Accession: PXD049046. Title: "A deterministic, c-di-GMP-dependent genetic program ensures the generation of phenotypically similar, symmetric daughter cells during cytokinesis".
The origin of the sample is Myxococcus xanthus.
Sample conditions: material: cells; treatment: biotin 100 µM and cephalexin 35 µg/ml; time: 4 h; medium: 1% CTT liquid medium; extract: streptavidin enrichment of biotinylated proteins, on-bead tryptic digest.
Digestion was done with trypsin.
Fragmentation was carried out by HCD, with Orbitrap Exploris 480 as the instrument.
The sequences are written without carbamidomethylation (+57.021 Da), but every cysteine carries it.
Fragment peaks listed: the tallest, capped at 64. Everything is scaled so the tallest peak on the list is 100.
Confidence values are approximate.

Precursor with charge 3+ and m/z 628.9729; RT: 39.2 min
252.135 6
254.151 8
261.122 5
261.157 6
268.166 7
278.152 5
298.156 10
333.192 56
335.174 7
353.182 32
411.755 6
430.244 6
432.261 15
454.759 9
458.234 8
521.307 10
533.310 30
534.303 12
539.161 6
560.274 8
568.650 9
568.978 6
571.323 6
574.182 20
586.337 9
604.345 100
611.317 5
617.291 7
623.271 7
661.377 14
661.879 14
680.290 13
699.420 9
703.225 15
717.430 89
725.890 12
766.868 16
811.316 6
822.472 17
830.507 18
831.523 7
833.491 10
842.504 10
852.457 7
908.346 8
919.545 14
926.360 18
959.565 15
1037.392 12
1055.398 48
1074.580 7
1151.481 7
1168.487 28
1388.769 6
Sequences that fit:
1. GPPTPDDMDELLATVWK | 99%
Elemental formula: C84H129N19O28S
Error: -0.3 ppm
Intensity explained: 69%
Cleavages seen: 11 of 16
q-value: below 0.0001
Neutral mass: 1883.897 Da
Order taken from the database: G1-P3, P5-D7, W16-K17
Assigned peaks:
604.345  y5
717.430  y6
333.192  y2
1055.398  b10
353.182  b4
533.310  y4
1168.487  b11
574.182  internal PDDMD
926.360  b9
830.507  y7
766.868  y13^2
432.261  y3
703.225  internal PDDMDE
959.565  y8
680.290  b7
1037.392  b10-H2O
699.420  y6-H2O
586.337  y5-H2O
908.346  b9-H2O
1074.580  y9
623.271  internal PPTPDD
335.174  b4-H2O
252.135  b3